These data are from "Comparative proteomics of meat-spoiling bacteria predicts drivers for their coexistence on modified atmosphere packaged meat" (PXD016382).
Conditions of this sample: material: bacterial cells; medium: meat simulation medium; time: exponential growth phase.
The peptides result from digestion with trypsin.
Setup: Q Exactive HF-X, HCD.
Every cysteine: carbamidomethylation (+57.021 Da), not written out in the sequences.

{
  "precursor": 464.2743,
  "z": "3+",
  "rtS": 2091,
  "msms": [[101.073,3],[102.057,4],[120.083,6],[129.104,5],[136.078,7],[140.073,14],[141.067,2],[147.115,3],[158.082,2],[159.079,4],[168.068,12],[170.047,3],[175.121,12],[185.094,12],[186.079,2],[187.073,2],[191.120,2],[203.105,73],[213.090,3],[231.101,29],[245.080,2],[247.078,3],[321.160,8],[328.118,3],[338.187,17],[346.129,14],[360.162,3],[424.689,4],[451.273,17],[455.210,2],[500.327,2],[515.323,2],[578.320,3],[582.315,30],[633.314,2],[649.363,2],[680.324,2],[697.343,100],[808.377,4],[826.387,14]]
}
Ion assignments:
578.320 y6
147.115 y1
515.323 b5
649.363 y7
Top candidate: TKTIAINAGSSSLK [fairly high, 90%]
Mods: none; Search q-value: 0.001; Protein's organism: Carnobacterium maltaromaticum; Order not shown by the fragments: T1-A5, I6-N7, G9-L13